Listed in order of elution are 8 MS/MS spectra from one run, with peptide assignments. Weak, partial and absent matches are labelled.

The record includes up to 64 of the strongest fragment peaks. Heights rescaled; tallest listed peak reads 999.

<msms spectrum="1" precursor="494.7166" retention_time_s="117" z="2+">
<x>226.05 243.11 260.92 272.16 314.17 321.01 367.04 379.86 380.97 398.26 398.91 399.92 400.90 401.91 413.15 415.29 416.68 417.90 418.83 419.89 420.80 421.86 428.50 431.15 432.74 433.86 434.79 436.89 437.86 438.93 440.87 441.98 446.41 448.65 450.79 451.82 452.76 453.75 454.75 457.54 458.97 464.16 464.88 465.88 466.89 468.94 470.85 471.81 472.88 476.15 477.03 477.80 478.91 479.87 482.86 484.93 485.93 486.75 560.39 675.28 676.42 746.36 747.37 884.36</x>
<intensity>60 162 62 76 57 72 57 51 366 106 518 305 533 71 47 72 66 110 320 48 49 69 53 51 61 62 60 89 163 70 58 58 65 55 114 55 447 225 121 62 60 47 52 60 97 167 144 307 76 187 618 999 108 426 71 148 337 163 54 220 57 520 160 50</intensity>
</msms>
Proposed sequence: NQADNC(+71.04)PR [weak]
Peaks accounted for: 226.05 b2-NH3; 243.11 b2; 272.16 y2; 314.17 b3; 437.86 y7++; 446.41 y3; 485.93 precursor-H2O++; 560.39 y4; 675.28 y5; 676.42 y5 M+1; 746.36 y6; 747.37 y6 M+1

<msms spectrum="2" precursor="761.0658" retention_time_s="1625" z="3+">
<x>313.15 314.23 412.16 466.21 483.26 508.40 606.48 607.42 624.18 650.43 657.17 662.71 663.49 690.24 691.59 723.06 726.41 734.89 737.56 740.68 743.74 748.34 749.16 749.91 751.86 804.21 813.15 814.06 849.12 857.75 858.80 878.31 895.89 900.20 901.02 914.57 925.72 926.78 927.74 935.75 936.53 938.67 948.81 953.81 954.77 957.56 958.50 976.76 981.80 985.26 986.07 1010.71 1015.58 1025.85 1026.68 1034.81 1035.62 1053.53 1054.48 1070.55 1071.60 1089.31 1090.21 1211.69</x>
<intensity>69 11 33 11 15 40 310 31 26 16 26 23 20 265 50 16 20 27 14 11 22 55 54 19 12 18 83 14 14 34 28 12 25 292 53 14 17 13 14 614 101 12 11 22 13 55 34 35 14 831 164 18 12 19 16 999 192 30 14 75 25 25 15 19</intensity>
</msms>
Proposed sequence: NVVVAC(+71.04)ENGLPVHLDQSIFR [strong]
Formula: C100H161N29O30S
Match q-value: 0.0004
Residues the ladder does not order: N1-V2, A5-C6, E7-N8, P11-V12, H13-R20
Peaks accounted for: 313.15 b3; 412.16 b4; 508.40 y8++; 606.48 y10++; 624.18 y16+++; 662.71 y11++; 690.24 y18+++; 691.59 y12++; 813.15 y14++; 900.20 y15++ or b8; 935.75 y16++; 957.56 b9; 958.50 b9 M+1; 985.26 y17++; 1034.81 y18++; 1070.55 b10; 1071.60 b10 M+1

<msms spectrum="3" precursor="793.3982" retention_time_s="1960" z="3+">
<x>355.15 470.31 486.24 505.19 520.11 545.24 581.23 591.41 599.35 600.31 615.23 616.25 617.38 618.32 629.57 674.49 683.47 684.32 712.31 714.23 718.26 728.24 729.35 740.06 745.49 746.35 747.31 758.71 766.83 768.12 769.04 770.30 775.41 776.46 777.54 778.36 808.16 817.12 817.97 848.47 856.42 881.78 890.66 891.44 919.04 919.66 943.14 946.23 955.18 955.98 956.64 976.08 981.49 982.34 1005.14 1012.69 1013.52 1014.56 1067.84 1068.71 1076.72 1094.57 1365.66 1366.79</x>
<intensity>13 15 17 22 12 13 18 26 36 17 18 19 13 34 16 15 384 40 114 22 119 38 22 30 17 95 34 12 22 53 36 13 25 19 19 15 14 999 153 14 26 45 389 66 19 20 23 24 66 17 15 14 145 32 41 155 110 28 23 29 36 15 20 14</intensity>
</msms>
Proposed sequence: LLQDEFPGIPSPLDAAVE(+14.02)C(+57.02)HR [strong]
Formula: C105H164N28O33S
Residues the ladder does not order: P7-G8, P10-S11, P12-D14, V17-R21
Peaks accounted for: 591.41 y10++; 683.47 y12++; 714.23 y5; 718.26 y19+++ or a6; 740.06 y13++; 746.35 b6; 747.31 b6 M+1; 817.12 y15++; 856.42 y7; 890.66 y16++; 955.18 y17++; 1012.69 y18++; 1076.72 y19++

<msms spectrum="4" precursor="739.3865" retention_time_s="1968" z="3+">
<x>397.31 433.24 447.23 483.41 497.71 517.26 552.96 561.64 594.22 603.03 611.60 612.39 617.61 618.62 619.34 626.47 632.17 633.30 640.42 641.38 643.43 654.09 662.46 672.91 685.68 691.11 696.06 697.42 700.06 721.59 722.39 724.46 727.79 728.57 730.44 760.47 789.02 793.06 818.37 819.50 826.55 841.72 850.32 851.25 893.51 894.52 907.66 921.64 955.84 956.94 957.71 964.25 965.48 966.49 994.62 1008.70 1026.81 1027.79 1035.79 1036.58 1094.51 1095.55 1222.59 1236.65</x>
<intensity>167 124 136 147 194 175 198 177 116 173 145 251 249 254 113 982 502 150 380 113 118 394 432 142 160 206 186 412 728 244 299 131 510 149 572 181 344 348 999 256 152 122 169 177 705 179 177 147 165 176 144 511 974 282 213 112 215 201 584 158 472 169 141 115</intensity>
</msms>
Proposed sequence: VRE(+14.02)QLGPVTQEFWDNLE(+14.02)K [weak]; else VR(+14.02)EQLGPVTQEFWDNLE(+14.02)K [very weak]
Same sequence; the site is what is uncertain.
Peaks accounted for, assuming the first: 447.23 b8++; 483.41 y7++; 497.71 b9++; 517.26 y4; 552.96 b10-H2O++; 626.47 b11++; 632.17 y5; 633.30 y5 M+1; 640.42 b5; 641.38 b5 M+1; 662.46 y10++; 697.42 b6; 700.06 b12++; 760.47 y12++; 789.02 y13++; 793.06 b13++; 818.37 y6; 819.50 y6 M+1; 850.32 b14++; 893.51 b8; 894.52 b8 M+1; 907.66 b15++; 964.25 b16++; 965.48 y7; 966.49 y7 M+1; 994.62 b9; 1035.79 b17++; 1094.51 y8; 1095.55 y8 M+1; 1222.59 y9

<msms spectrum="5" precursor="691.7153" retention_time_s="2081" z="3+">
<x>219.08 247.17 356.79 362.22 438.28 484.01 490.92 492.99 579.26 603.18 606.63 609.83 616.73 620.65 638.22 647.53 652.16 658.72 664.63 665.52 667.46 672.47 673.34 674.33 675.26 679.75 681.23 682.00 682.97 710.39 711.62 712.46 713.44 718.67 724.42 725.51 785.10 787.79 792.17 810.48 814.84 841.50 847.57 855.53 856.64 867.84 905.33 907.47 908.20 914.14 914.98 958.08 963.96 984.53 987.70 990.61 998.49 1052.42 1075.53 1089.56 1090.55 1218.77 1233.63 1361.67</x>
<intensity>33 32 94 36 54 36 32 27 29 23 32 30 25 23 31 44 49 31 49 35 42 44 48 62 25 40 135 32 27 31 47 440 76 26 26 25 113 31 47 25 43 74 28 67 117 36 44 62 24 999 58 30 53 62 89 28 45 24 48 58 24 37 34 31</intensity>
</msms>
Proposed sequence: VFDE(+14.02)FKPLVEE(+14.02)PQNLIK [weak]; else VFDEFK(+14.02)PLVEE(+14.02)PQNLIK [very weak]; else VFDE(+14.02)FKPLVE(+14.02)EPQNLIK [very weak]; else VFDEFK(+14.02)PLVE(+14.02)EPQNLIK [very weak]
Same sequence; the site is what is uncertain.
Peaks accounted for, assuming the first: 219.08 a2; 247.17 b2; 356.79 y6++; 362.22 b3; 492.99 y8++; 647.53 y11++; 681.23 b11++; 711.62 y12++; 712.46 y6; 713.44 y6 M+1; 785.10 y13++ or b13-H2O++; 855.53 y7; 856.64 y14++; 907.47 b15++; 914.14 y15++; 963.96 b16++; 984.53 y8; 987.70 y16++; 990.61 b8; 1089.56 b9; 1090.55 b9 M+1; 1218.77 b10; 1361.67 b11

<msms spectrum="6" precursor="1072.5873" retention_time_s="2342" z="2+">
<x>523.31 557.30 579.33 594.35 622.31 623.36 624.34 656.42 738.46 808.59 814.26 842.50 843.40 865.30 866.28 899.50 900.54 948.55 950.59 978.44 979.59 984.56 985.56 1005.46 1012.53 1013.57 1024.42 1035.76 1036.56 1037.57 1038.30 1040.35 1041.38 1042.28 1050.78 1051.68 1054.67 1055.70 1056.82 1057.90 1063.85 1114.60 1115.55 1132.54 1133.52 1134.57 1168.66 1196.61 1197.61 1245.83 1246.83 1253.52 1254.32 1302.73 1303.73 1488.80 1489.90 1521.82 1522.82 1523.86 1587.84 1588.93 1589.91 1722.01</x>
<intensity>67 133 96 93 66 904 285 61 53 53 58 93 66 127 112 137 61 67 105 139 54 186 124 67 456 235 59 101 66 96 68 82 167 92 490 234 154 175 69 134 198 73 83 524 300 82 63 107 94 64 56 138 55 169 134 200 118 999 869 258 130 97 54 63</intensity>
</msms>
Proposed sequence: (+57.02)-RITEVWGIPSPIDTVFTR [weak]; else RITE(+57.02)VWGIPSPIDTVFTR [very weak]
Same sequence; the site is what is uncertain.
Peaks accounted for, assuming the first: 557.30 b4; 623.36 y5; 624.34 y5 M+1; 656.42 b5; 738.46 y6; 842.50 b6; 899.50 b7; 900.54 b7 M+1; 948.55 y8; 984.56 a8; 1012.53 b8; 1013.57 b8 M+1; 1063.85 precursor-H2O++; 1114.60 y10-H2O; 1115.55 y10-NH3; 1132.54 y10; 1133.52 y10 M+1; 1168.66 a10; 1196.61 b10; 1197.61 b10 M+1; 1245.83 y11; 1246.83 y11 M+1; 1302.73 y12; 1303.73 y12 M+1; 1488.80 y13; 1489.90 y13 M+1; 1521.82 b13; 1522.82 b13 M+1; 1587.84 y14; 1588.93 y14 M+1; 1722.01 b15

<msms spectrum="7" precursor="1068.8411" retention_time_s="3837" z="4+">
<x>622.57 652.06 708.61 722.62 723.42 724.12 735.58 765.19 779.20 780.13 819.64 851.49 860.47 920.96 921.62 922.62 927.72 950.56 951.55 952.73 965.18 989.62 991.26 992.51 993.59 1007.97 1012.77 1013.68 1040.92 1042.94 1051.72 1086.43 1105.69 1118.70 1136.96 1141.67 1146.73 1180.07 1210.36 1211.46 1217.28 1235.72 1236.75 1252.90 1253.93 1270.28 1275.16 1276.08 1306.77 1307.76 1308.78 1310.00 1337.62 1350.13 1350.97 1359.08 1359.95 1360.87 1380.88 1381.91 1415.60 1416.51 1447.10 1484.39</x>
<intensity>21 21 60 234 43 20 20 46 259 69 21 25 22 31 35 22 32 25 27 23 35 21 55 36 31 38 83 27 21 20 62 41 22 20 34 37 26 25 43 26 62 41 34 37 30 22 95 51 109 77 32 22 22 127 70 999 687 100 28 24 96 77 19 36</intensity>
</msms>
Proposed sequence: LLSHC(+71.04)LLVTLAAHLPAEFTPAVHASLDKFLASVSTVLTSK [moderate]
Peaks accounted for: 722.62 b13++; 735.58 y7; 779.20 b14++; 851.49 b7; 921.62 y9; 922.62 y9 M+1; 950.56 b8; 992.51 y10; 1105.69 y11; 1210.36 y23++; 1275.16 y24++ or y36+++; 1306.77 b12; 1307.76 b12 M+1; 1359.08 y26++; 1380.88 y13; 1381.91 y13 M+1; 1415.60 y27++

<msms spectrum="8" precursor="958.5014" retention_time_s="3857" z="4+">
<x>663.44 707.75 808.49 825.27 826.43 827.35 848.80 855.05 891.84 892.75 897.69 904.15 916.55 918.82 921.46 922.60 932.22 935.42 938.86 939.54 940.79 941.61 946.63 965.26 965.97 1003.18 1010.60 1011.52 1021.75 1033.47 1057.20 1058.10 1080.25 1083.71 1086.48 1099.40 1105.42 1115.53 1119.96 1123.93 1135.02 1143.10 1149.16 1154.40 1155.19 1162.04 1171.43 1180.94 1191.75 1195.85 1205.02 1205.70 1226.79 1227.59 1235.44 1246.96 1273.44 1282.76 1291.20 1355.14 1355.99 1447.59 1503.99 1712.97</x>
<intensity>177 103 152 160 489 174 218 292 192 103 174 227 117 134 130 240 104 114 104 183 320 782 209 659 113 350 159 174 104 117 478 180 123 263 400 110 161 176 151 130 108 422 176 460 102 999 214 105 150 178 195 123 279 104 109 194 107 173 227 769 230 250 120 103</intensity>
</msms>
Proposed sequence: no reliable match

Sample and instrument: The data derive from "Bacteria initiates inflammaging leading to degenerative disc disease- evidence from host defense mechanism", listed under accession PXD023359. The sample is from Homo sapiens. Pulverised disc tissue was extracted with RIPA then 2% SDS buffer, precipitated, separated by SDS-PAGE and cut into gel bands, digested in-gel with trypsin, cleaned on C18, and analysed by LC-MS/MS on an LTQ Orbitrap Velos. Experimental condition: clinical group: herniated disc. The digest was prepared with trypsin. The measurements used LTQ Orbitrap Velos as the mass spectrometer and CID for fragmentation. Low-resolution MS/MS; allow 0.5 m/z on fragment masses.